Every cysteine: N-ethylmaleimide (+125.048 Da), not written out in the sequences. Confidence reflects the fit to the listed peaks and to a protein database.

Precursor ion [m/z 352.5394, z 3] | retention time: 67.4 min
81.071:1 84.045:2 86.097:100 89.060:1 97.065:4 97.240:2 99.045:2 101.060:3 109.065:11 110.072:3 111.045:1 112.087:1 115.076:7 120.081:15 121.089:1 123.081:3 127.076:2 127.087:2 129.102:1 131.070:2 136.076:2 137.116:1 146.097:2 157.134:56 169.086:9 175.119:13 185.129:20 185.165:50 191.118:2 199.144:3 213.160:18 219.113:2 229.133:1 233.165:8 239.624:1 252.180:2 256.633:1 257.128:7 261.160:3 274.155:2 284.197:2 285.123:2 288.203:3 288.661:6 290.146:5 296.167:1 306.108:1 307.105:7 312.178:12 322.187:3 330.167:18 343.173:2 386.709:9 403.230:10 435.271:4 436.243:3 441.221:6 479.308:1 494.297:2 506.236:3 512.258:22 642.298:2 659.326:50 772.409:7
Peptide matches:
* ALVIFAEHR (prob. 99%)
Modifications: none
Formula: C49H78N14O12
Calculated monoisotopic mass: 1054.5924 Da
Share of listed intensity explained: 77%
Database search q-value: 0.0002
Residues whose order the peaks leave open: A1-L2
Fragment annotation: 84.045 (immonium E-H2O) | 86.097 (immonium L/I) | 110.072 (immonium H) | 112.087 (immonium R-NH3) | 120.081 (immonium F) | 157.134 (a2) | 175.119 (y1) | 185.129 (b2) | 185.165 (int. LV-CO) | 191.118 (int. FA-CO) | 213.160 (int. LV) | 219.113 (int. FA) | 233.165 (int. IF-CO) | 256.633 (y4^2) | 261.160 (int. IF) | 284.197 (b3) | 312.178 (y2) | 330.167 (y5^2) | 386.709 (y6^2) | 436.243 (y7^2) | 441.221 (y3) | 512.258 (y4) | 642.298 (y5-NH3) | 659.326 (y5) | 772.409 (y6)

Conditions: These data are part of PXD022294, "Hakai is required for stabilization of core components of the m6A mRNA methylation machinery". Taxon: Drosophila melanogaster. Sample details: strain: S2R+; material: cells; silac mix: Hakai knockdown (heavy) vs lacZ control knockdown (light), forward. The peptides come from proteins digested with trypsin. The peptide ions were fragmented by HCD; the mass spectrometer was Q Exactive Plus.